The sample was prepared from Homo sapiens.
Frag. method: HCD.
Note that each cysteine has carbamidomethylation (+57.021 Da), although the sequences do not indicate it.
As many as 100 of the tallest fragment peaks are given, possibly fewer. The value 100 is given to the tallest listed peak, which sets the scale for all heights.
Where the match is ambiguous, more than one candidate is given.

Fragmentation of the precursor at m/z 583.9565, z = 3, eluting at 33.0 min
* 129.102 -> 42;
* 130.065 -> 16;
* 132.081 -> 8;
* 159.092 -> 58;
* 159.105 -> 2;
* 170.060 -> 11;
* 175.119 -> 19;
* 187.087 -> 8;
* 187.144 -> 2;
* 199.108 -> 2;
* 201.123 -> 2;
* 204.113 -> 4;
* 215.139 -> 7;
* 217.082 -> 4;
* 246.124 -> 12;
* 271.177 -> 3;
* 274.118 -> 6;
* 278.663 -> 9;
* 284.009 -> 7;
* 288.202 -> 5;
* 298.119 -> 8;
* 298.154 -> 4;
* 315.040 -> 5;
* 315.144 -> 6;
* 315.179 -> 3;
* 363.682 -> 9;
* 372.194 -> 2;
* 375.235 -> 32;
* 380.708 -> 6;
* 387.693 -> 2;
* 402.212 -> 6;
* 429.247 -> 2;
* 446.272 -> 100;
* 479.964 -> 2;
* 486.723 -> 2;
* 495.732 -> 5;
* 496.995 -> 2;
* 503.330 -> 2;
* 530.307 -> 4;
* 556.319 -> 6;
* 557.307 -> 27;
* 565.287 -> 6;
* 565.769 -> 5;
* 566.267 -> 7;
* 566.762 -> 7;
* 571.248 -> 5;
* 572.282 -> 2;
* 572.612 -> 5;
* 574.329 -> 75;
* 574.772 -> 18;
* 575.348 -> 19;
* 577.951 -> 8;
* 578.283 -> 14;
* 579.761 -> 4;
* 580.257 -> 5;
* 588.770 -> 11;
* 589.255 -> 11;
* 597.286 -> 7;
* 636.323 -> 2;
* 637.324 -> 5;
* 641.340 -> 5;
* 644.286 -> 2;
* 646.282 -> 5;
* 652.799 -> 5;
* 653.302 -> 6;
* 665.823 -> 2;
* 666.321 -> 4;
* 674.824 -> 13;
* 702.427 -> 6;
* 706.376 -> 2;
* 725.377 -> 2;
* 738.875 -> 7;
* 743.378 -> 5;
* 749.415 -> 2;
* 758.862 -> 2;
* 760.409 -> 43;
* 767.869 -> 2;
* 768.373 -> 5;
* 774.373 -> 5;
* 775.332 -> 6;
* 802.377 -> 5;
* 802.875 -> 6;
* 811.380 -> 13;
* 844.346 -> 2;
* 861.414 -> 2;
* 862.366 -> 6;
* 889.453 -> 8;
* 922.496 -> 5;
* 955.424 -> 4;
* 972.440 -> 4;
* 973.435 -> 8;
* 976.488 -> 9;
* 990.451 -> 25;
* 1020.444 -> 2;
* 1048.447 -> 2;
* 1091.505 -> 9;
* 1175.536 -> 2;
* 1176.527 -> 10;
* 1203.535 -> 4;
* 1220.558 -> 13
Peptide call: KSWKEDSEWQASLR
Posterior probability: 99%
Runners-up: n/a
Modified residues: none | Mass error: -0.3 ppm | Matched intensity: 69% | Backbone bonds with an ion: 13 of 13 | Protein: SH2 domain-containing protein 4A (SH2D4A, Q9H788) | Residues: 224-237 | Organism: Homo sapiens | Neutral mass: 1748.848 Da
Peak assignments: y1 175.119 | y2 288.202 | y3 375.235 | y4 446.272 | y5 574.329 | y6 760.409 | y6²⁺ 380.708 | y7 889.453 | y8 976.488 | y9 1091.505 | y10 1220.558 | y11²⁺ 674.824 | y12²⁺ 767.869 | y13²⁺ 811.380 | b3 402.212 | b4 530.307 | b6 774.373 | b6²⁺ 387.693 | b7 861.414 | b8 990.451 | b8²⁺ 495.732 | b9 1176.527 | b9²⁺ 588.770 | b10²⁺ 652.799 | y2-NH3 271.177 | y4-NH3 429.247 | y5-H2O 556.319 | y5-NH3 557.307 | y5-H2O²⁺ 278.663 | y6-NH3 743.378 | y6-NH3²⁺ 372.194 | y10-NH3 1203.535 | y11-H2O²⁺ 665.823 | y11-NH3²⁺ 666.321 | y12-H2O²⁺ 758.862 | y13-H2O²⁺ 802.377 | y13-NH3²⁺ 802.875 | b2-NH3 199.108 | b5-H2O 641.340 | b8-H2O 972.440 | b8-NH3 973.435 | b8-H2O²⁺ 486.723 | b9-H2O²⁺ 579.761 | b9-NH3²⁺ 580.257 | b10-NH3²⁺ 644.286 | parent-H2O³⁺ 577.951 | parent-NH3³⁺ 578.283 | SL internal 201.123 | SE internal 217.082 | SW-CO internal 246.124 | SW internal 274.118 | WQ internal 315.144 | WK internal 315.179 | immonium W 159.092 | b10²⁺ 13C 653.302